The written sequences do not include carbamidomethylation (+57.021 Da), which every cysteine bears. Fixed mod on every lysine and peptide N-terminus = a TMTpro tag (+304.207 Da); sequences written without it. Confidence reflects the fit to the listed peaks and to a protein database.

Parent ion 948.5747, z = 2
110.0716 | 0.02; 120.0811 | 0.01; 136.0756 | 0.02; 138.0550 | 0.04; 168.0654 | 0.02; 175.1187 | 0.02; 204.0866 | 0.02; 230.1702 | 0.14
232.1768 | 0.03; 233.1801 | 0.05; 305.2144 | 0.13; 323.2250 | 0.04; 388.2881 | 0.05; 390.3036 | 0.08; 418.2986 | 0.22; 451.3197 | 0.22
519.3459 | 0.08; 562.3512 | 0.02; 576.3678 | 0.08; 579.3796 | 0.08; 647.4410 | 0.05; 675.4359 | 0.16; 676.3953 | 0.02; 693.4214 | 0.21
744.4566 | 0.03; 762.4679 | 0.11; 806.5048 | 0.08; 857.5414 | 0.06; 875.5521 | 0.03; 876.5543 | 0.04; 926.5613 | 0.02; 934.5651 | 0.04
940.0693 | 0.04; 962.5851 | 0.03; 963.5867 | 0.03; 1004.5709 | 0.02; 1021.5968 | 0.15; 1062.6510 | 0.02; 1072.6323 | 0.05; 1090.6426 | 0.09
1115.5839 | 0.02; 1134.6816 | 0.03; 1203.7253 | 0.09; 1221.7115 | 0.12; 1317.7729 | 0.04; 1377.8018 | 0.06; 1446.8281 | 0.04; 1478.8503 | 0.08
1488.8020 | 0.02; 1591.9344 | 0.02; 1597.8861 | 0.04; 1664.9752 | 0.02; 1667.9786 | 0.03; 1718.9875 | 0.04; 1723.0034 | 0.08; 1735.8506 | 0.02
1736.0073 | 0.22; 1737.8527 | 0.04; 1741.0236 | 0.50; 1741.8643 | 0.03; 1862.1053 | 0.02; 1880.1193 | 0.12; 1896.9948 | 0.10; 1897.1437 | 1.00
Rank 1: LTGVSISQINQK (0.99)
Modified residues: only the fixed ones; Elemental formula: C71[13C]14H148N18[15N]4O25; Theoretical neutral mass: 1895.1337 Da; Precursor mass error: +0.6 ppm; Matched intensity: 46%; Bonds covered: 11 of 11; Protein: Flotillin (FLOT1, A0A9F2RBR9); Position in protein: 411-422; Neutral mass: 1895.135 Da; Residues the ladder does not order: none
Peaks accounted for: y1 at 451.3197, y2 at 579.3796, y3 at 693.4214, y4 at 806.5048, y5 at 934.5651, y6 at 1021.5968, y7 at 1134.6816, y8 at 1221.7115, y10 at 1377.8018, y11 at 1478.8503, b1 at 418.2986, b2 at 519.3459, b3 at 576.3678, b4 at 675.4359, b5 at 762.4679, b6 at 875.5521, b7 at 962.5851, b8 at 1090.6426, b9 at 1203.7253, b10 at 1317.7729, y2-17 at 562.3512, y3-17 at 676.3953, y6-17 at 1004.5709, b5-18 at 744.4566, b6-18 at 857.5414, b8-18 at 1072.6323, a1 at 390.3036, a4 at 647.4410, a8 at 1062.6510, p-17(2+) at 940.0693, whole tag at 305.2144

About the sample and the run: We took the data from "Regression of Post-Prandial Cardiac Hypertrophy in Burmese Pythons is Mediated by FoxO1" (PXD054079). Sample: Python bivittatus. Conditions of this sample: material: heart ventricle tissue; mixed: pooled feeding timepoints (TMT multiplex). Proteins were subjected to digestion with trypsin. The instrument in this experiment was Q Exactive HF-X. These are deconvoluted peaks, so an ion of higher charge, the precursor included, can appear at its 1+ m/z.